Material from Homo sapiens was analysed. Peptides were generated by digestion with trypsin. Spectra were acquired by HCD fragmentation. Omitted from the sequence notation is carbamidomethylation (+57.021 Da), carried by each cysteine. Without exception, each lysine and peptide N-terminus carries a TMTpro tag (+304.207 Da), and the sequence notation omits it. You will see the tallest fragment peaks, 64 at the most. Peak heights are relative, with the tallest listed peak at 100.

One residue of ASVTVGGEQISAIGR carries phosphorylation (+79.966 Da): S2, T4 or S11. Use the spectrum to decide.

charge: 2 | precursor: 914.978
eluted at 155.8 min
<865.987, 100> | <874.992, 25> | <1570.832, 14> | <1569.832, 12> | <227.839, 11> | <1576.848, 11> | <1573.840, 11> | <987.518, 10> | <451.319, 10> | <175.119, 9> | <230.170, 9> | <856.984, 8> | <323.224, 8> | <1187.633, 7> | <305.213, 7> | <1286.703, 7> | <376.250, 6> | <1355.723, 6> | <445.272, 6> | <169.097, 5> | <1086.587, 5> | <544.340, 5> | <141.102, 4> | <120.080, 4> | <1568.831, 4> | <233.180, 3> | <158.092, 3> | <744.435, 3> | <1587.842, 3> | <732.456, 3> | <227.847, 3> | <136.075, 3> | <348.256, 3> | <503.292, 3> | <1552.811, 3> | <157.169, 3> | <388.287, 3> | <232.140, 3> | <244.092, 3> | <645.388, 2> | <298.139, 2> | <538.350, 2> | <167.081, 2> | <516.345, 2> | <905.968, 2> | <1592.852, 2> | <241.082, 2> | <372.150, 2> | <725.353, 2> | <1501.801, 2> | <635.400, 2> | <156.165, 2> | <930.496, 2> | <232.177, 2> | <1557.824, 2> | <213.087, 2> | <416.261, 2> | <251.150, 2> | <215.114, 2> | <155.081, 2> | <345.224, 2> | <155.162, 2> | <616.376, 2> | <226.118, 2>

Modification site S2, peptide AS[+79.9663]VTVGGEQISAIGR. Compatible with y12 at 1187.633 and y13 at 1286.703: S2. Not compatible: T4. There is a fit between y10 at 987.518, y12 at 1187.633 and y13 at 1286.703 and S2, and none between y10 at 987.518, y12 at 1187.633 and y13 at 1286.703 and S11.

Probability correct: 99%
Fragment ions:
y1 175.119
y2 232.140
y3 345.224
y4 416.261
y5 503.292
y6 616.376
y7 744.435
y9 930.496
y10 987.518
y11 1086.587
y12 1187.633
y13 1286.703
b1 376.250
y1-NH3 158.092
y2-NH3 215.114
y14-H3PO4 1355.723
b2-H3PO4 445.272
b3-H3PO4 544.340
b4-H3PO4 645.388
b4-H2O 725.353
a1 348.256
prec-H3PO4^2 865.987
prec-H2O^2 905.968
GGE internal 244.092
GGEQ internal 372.150
intact tag 305.213